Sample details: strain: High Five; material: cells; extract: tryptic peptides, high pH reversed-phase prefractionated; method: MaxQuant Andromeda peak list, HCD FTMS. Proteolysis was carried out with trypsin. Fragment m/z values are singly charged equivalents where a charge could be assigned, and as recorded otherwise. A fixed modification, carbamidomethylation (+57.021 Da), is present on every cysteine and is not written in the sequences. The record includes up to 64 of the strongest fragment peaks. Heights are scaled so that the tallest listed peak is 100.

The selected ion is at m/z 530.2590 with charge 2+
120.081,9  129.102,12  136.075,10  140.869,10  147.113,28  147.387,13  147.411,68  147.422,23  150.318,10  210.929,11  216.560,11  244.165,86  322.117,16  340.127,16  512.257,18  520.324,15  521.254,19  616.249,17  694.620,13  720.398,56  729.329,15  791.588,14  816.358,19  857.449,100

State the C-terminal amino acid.
K, lysine.

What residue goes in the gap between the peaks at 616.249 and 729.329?
The gap comes to 113.080. The residue that fits is leucine or isoleucine (L/I), residue mass 113.084.

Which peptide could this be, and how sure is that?
SDHFELSPK [99%]

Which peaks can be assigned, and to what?
immonium F 120.08 | y1-H2O 129.10 | y1 147.11 | y2 244.17 | b3-H2O 322.12 | b3 340.13 | precursor-H2O++ 521.25 | b5 616.25 | y6 720.40 | b6 729.33 | b7 816.36 | y7 857.45

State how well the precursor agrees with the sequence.
The calculated m/z comes out at 530.2589, for an error of +0.2 ppm.